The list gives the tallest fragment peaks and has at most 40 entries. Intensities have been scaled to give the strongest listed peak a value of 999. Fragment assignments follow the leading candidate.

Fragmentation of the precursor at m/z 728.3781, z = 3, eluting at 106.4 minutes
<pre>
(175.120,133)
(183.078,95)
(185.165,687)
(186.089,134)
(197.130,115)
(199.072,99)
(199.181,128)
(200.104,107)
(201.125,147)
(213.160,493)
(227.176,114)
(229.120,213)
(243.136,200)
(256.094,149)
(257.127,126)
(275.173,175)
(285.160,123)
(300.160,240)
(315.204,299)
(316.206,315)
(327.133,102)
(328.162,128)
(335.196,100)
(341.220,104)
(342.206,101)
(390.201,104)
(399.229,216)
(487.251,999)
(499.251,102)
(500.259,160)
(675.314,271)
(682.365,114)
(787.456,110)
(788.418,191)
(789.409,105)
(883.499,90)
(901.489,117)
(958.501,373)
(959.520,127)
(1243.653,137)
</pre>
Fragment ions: [(175.120, "y1"), (183.078, "b2-NH3"), (200.104, "b2"), (328.162, "b3"), (682.365, "y6")]
Shortlist:
1. AQQLLFQASQDASIAIDHAR (0.60)
Measured neutral mass: 2182.112 Da

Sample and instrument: Sample origin: Cupriavidus metallidurans CH34. Recorded for this sample: medium: Tris-buffered mineral salt medium with sodium gluconate. enzyme=trypsin. Instrument and fragmentation method: Orbitrap Exploris 480, HCD.